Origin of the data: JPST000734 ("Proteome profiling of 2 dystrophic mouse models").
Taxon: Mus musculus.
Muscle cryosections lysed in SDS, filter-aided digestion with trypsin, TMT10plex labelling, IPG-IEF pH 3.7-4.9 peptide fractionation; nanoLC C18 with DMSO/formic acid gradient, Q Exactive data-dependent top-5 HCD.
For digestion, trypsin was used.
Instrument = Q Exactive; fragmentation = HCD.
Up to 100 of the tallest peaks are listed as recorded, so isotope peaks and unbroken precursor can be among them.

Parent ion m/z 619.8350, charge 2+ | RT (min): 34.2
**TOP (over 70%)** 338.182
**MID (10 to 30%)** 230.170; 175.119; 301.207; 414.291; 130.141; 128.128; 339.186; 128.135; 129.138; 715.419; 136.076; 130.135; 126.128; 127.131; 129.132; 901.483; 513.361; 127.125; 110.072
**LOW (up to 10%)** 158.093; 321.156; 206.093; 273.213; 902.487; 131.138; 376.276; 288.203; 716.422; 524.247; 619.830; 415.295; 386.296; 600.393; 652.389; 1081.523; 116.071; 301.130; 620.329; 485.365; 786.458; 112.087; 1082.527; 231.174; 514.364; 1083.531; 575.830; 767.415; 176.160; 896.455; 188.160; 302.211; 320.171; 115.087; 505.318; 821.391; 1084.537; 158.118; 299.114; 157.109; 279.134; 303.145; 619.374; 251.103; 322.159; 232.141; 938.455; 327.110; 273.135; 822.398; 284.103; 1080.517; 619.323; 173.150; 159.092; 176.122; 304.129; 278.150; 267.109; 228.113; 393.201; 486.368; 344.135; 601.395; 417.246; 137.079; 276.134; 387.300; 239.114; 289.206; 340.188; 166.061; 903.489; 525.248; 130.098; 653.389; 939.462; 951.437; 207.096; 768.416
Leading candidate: [TMT6plex]-ALVSDADYR - near certain
Monoisotopic mass: 1237.6506 Da | Mass error: +3.9 ppm | Intensity explained: 82% | Backbone bonds with an ion: 8 of 8 | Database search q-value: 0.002 | Stretches of unproven order: none
Matched peaks: [(175.119, "y1 +R"), (338.182, "y2 +Y"), (524.247, "y4 +AD"), (938.455, "y8"), (301.207, "b1 +[TMT6plex]-A"), (414.291, "b2 +L"), (513.361, "b3 +V"), (600.393, "b4 +S"), (715.419, "b5 +D"), (786.458, "b6 +A"), (901.483, "b7 +D"), (157.109, "y1-H2O"), (158.093, "y1-NH3"), (320.171, "y2-H2O"), (321.156, "y2-NH3"), (273.213, "a1"), (386.296, "a2"), (485.365, "a3"), (619.830, "precursor^2+"), (112.087, "Imm-R-NH3"), (136.076, "Imm-Y"), (230.170, "tag ion"), (126.128, "tag reporter"), (127.125, "tag reporter"), (127.131, "tag reporter"), (128.128, "tag reporter"), (128.135, "tag reporter"), (129.132, "tag reporter"), (129.138, "tag reporter"), (130.135, "tag reporter"), (130.141, "tag reporter"), (131.138, "tag reporter"), (137.079, "Imm-Y iso1"), (176.122, "y1 iso1"), (231.174, "tag ion iso1"), (302.211, "b1 iso1"), (322.159, "y2-NH3 iso1"), (339.186, "y2 iso1"), (340.188, "y2 iso2"), (387.300, "a2 iso1"), (415.295, "b2 iso1"), (486.368, "a3 iso1"), (514.364, "b3 iso1"), (525.248, "y4 iso1"), (601.395, "b4 iso1"), (620.329, "precursor^2+ iso1"), (716.422, "b5 iso1"), (902.487, "b7 iso1"), (903.489, "b7 iso2"), (939.462, "y8 iso1")]